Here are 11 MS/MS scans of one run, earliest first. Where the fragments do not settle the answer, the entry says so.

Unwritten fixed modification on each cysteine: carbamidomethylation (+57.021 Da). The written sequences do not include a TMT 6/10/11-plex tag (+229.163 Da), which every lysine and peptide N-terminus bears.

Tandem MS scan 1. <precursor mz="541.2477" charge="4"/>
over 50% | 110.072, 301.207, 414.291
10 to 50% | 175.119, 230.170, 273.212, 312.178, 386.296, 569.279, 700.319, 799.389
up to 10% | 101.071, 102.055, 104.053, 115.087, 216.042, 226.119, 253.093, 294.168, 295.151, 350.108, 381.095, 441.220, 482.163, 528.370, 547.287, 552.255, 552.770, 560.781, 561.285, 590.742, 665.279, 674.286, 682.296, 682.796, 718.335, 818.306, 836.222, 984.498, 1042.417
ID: ALPQNDDHY(ph)VMQEHR
Confidence: high
Next best: n/a
Error: +0.1 ppm | Measured neutral mass: 2160.962 Da
Fragment annotation:
  101.071 imm Q
  102.055 imm E
  104.053 imm M
  110.072 imm H
  175.119 y1
  216.042 imm Y(ph)
  226.119 internal PQ
  230.170 whole tag
  253.093 internal DH
  273.212 a1
  294.168 y2-H2O
  295.151 y2-NH3
  301.207 b1
  312.178 y2
  381.095 internal HY(ph)
  386.296 a2
  414.291 b2
  441.220 y3
  482.163 internal NDDH
  552.255 y4-NH3
  560.781 b8^2+
  561.285 b8^2+ isotope
  569.279 y4
  682.296 b9^2+
  700.319 y5
  799.389 y6
  1042.417 y7

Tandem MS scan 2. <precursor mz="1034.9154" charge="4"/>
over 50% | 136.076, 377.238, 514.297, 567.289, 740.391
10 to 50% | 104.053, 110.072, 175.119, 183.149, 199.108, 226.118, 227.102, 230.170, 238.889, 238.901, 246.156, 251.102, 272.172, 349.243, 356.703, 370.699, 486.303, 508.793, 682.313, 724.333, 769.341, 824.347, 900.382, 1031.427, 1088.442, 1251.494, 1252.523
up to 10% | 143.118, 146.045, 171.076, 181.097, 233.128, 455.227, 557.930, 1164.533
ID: FHPEPYGLEDDQRS(ph)M(ox)GY(ph)DDLDYGMMSDYGTAR
Confidence: very low
Next best: FHPEPY(ph)GLEDDQRS(ph)M(ox)GYDDLDYGMMSDYGTAR (very low); FHPEPY(ph)GLEDDQRSM(ox)GY(ph)DDLDYGMMSDYGTAR (very low); FHPEPYGLEDDQRSM(ox)GY(ph)DDLDY(ph)GMMSDYGTAR (very low)
Measured neutral mass: 4135.632 Da
Fragment annotation under the best match:
  104.053 imm M
  110.072 imm H
  136.076 imm Y
  175.119 y1
  199.108 internal PE-CO
  227.102 internal PE
  230.170 whole tag
  246.156 y2
  349.243 a1
  370.699 b4^2+
  377.238 b1
  486.303 a2
  514.297 b2
  567.289 y5
  682.313 y6
  740.391 b4
  769.341 y7
  900.382 y8
  1031.427 y9
  1088.442 y10

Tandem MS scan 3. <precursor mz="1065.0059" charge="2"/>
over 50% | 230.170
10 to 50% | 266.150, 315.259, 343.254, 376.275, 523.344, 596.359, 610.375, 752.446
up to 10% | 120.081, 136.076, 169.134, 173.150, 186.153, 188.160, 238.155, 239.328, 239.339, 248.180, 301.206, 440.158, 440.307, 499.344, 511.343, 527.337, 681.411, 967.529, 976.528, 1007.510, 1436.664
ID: LPSS(ph)PVY(ph)EDAASFK
Confidence: high
Next best: n/a
Error: +1.7 ppm | Measured neutral mass: 2127.997 Da
Fragment annotation:
  120.081 imm F
  136.076 imm Y
  230.170 whole tag
  315.259 a1
  343.254 b1
  376.275 y1
  440.158 internal PVY(ph)
  440.307 b2
  499.344 a3
  523.344 y2
  527.337 b3
  596.359 b4-H3PO4
  610.375 y3
  681.411 y4
  752.446 y5

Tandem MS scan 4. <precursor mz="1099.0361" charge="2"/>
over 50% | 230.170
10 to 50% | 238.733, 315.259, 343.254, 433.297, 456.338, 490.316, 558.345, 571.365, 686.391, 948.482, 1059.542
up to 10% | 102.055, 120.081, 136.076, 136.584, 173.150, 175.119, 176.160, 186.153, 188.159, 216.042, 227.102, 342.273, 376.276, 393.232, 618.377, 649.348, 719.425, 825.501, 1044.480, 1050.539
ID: LLDDFDGTY(ph)ETQGGK
Confidence: medium
Next best: LLDDFDGT(ph)YETQGGK (very low)
Measured neutral mass: 2196.058 Da
Fragment annotation under the best match:
  102.055 imm E
  120.081 imm F
  136.076 imm Y
  216.042 imm Y(ph)
  230.170 whole tag
  315.259 a1
  343.254 b1
  376.276 y1
  433.297 y2
  456.338 b2
  490.316 y3
  571.365 b3
  618.377 y4
  686.391 b4
  719.425 y5
  948.482 b6

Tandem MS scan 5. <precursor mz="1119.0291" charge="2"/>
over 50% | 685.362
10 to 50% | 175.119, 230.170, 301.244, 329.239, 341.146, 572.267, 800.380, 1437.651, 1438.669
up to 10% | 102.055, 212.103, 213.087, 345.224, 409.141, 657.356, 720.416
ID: VY(ph)IDPFTYEDPNEAVR
Confidence: medium
Next best: VYIDPFTY(ph)EDPNEAVR (very low)
Measured neutral mass: 2236.044 Da
Fragment annotation under the best match:
  102.055 imm E
  175.119 y1
  212.103 internal PN
  213.087 internal DP
  230.170 whole tag
  301.244 a1
  329.239 b1
  341.146 internal PNE
  345.224 y3
  572.267 b2
  657.356 a3
  800.380 b4
  1437.651 b9

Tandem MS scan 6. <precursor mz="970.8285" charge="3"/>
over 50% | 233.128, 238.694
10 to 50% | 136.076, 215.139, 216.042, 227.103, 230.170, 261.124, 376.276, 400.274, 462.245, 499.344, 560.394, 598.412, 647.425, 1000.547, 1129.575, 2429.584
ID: IGVVGGCQEYTGAPY(ph)FAAISALK
Confidence: medium
Next best: IGVVGGCQEY(ph)TGAPYFAAISALK (very low)
Measured neutral mass: 2909.464 Da
Fragment annotation under the best match:
  136.076 imm Y
  216.042 imm Y(ph)
  230.170 whole tag
  376.276 y1
  400.274 b2
  499.344 b3
  560.394 y3
  598.412 b4
  647.425 y4
  1000.547 b8
  1129.575 b9

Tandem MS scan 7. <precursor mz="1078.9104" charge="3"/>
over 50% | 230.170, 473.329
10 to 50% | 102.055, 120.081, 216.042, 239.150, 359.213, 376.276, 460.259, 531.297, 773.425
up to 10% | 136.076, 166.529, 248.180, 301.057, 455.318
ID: ETAIELGY(ph)LTAEQFDEWVKPK
Confidence: medium
Next best: ETAIELGYLT(ph)AEQFDEWVKPK (very low)
Measured neutral mass: 3233.709 Da
Fragment annotation under the best match:
  102.055 imm E
  120.081 imm F
  136.076 imm Y
  216.042 imm Y(ph)
  230.170 whole tag
  301.057 internal GY(ph)
  359.213 b1
  376.276 y1
  455.318 y2-H2O
  460.259 b2
  473.329 y2
  531.297 b3
  773.425 b5

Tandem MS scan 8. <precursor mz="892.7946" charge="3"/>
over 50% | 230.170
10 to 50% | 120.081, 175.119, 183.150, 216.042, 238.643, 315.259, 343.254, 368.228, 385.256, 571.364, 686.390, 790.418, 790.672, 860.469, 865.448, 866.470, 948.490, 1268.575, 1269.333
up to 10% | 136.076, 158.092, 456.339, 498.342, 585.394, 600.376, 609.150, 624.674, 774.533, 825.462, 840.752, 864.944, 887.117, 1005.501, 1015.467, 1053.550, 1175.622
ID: LLDDFDGTY(ph)ETQGGKIPIR
Confidence: medium
Next best: LLDDFDGTYET(ph)QGGKIPIR (very low); LLDDFDGT(ph)YETQGGKIPIR (very low)
Measured neutral mass: 2675.362 Da
Fragment annotation under the best match:
  120.081 imm F
  136.076 imm Y
  158.092 y1-NH3
  175.119 y1
  216.042 imm Y(ph)
  230.170 whole tag
  315.259 a1
  343.254 b1
  368.228 y3-NH3
  385.256 y3
  456.339 b2
  498.342 y4
  571.364 b3
  585.394 internal GGKI
  686.390 b4
  864.944 y13^2+
  887.117 prec-NH3^3+
  948.490 b6
  1005.501 b7

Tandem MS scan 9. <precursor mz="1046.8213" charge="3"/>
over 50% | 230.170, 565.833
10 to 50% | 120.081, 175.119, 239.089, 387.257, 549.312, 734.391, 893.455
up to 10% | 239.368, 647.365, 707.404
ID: WKLEDYFETDSSY(ph)SDANNFIR
Confidence: medium
Next best: WKLEDYFETDS(ph)SYSDANNFIR (very low); WKLEDYFETDSSYS(ph)DANNFIR (very low); WKLEDYFETDSS(ph)YSDANNFIR (very low)
Measured neutral mass: 3137.442 Da
Fragment annotation under the best match:
  120.081 imm F
  175.119 y1
  230.170 whole tag
  387.257 b2^2+
  549.312 y4
  565.833 b5^2+
  647.365 b6^2+
  734.391 y6
  893.455 b10^2+

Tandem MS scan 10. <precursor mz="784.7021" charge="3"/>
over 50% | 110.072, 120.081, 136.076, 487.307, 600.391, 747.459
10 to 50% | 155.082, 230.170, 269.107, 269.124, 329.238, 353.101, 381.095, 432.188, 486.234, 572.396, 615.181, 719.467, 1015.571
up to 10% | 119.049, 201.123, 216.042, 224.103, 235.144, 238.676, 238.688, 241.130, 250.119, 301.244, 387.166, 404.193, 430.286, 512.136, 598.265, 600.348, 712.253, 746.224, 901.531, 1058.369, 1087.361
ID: VTGLFPGNYVESIMHY(ph)TD
Confidence: fairly high
Next best: n/a
Error: +4.1 ppm | Measured neutral mass: 2351.084 Da
Fragment annotation:
  110.072 imm H
  120.081 imm F
  136.076 imm Y
  155.082 internal PG
  201.123 internal SI
  216.042 imm Y(ph)
  230.170 whole tag
  269.107 internal MH
  269.124 internal PGN
  301.244 a1
  329.238 b1
  353.101 internal HY(ph)-CO
  381.095 internal HY(ph)
  430.286 b2
  432.188 internal PGNY
  487.307 b3
  512.136 internal MHY(ph)
  572.396 a4
  600.391 b4
  615.181 y4
  719.467 a5
  746.224 y5
  747.459 b5
  901.531 b7
  1015.571 b8

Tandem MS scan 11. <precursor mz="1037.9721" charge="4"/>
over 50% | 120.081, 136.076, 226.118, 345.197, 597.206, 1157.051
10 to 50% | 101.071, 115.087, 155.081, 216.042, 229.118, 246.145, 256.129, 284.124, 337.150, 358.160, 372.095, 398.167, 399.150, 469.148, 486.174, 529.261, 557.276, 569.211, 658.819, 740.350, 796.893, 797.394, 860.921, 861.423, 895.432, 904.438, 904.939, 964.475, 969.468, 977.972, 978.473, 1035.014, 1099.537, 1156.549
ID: DPDERPTFEYIQSFLEDYFTATEPQY(ph)QPGENL
Confidence: low
Next best: DPDERPTFEYIQSFLEDY(ph)FTATEPQYQPGENL (low)
Measured neutral mass: 4147.859 Da
Fragment annotation under the best match:
  101.071 imm Q
  120.081 imm F
  136.076 imm Y
  155.081 internal PG
  216.042 imm Y(ph)
  226.118 internal PQ
  229.118 y2-NH3
  246.145 y2
  284.124 internal PGE
  345.197 b1
  358.160 y3-NH3
  372.095 internal QY(ph)
  398.167 internal PGEN
  469.148 internal PQY(ph)
  529.261 y5
  557.276 b3
  597.206 internal PQY(ph)Q
  658.819 b9^2+
  740.350 b10^2+
  796.893 b11^2+
  797.394 b11^2+ isotope
  860.921 b12^2+
  861.423 b12^2+ isotope
  895.432 b13-H2O^2+
  904.438 b13^2+
  904.939 b13^2+ isotope
  977.972 b14^2+
  978.473 b14^2+ isotope
  1156.549 b17^2+
  1157.051 b17^2+ isotope

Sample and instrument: Species: Homo sapiens. Recorded for this sample: material: epithelial cells; health: HER2-positive breast cancer; extract: phosphotyrosine immunoprecipitation and IMAC phosphopeptide enrichment. Protein cleavage by trypsin. Fragment spectra were generated by HCD and measured on Q Exactive.